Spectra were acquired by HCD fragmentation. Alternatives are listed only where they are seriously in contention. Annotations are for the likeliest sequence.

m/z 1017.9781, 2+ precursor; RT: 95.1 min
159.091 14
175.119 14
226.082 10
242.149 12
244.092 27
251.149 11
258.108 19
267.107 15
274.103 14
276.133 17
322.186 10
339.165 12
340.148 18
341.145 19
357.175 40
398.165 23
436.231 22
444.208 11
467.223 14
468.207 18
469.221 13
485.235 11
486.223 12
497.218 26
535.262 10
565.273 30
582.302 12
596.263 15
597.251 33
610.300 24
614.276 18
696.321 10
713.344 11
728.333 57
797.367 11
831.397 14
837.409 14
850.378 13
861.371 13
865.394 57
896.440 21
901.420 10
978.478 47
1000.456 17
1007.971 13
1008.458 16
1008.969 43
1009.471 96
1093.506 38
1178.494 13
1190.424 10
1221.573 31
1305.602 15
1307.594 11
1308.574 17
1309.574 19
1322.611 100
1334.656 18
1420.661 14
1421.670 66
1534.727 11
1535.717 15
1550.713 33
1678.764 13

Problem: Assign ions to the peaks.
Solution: 175.12 = y1 +R | 322.19 = y2 +F | 436.23 = y3 +N | 565.27 = y4 +E | 728.33 = y5 +Y | 865.39 = y6 +H | 978.48 = y7 +L | 1093.51 = y8 +D | 1221.57 = y9 +Q | 1322.61 = y10 +T | 1421.67 = y11 +V | 1550.71 = y12 +E | 1678.76 = y13 +Q | 896.44 = y14++ +L | 244.09 = b2 +QD | 357.18 = b3 +L | 485.24 = b4 +Q | 614.28 = b5 +E | 713.34 = b6 +V | 226.08 = b2-H2O | 339.17 = b3-H2O | 340.15 = b3-NH3 | 467.22 = b4-H2O | 468.21 = b4-NH3 | 596.26 = b5-H2O | 597.25 = b5-NH3 | 696.32 = b6-NH3 | 797.37 = b7-NH3 | 1008.97 = p-H2O++ | 1009.47 = p-NH3++ | 242.15 = int(LQ) | 251.15 = int(LH) | 258.11 = int(QE) | 444.21 = int(VTQD)

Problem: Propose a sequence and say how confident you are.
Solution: QDLQEVTQDLHYENFR, firm

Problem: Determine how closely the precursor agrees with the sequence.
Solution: Error -1.3 ppm vs. calculated m/z 1017.9794.